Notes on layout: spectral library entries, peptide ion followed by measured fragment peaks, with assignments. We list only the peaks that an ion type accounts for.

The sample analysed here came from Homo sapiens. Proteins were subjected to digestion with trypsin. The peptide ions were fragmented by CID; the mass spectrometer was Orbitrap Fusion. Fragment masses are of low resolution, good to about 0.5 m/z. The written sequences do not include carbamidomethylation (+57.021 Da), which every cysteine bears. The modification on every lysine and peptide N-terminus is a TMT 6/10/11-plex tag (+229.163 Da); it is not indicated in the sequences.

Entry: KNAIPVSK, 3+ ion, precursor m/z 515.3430
330.31	6	y4^2
376.23	4	y1
386.83	40	y5^2 or b3^2
443.40	100	b4^2
463.31	10	y2
464.19	2	y2 13C
479.44	2	y7^2
491.86	4	b5^2
562.26	3	y3
584.92	2	b7^2
659.47	52	y4
660.39	13	y4 13C
885.61	3	b4
Conf.: 99%